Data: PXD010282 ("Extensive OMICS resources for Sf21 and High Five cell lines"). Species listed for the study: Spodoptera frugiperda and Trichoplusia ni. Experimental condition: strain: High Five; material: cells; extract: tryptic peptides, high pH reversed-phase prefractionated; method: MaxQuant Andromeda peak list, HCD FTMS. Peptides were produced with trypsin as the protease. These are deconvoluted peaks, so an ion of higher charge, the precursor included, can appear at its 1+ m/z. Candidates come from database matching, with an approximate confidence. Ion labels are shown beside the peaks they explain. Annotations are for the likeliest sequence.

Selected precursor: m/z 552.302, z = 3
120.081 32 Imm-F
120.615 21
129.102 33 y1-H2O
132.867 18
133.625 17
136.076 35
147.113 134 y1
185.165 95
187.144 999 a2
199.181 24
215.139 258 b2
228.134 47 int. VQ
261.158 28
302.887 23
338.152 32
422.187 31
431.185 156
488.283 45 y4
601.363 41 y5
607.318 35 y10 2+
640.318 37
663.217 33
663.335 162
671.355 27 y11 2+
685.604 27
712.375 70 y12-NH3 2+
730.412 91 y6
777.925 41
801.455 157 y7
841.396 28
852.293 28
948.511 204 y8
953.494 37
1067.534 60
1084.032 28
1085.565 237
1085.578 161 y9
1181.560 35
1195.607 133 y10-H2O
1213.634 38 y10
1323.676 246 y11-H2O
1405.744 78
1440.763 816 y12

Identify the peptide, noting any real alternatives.
TLVQQHFAEINNLK
Confidence: high

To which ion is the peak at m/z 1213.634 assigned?
The ion observed at m/z 1213.634 is y10. It represents the last 10 residues (QHFAEINNLK), charge 1+.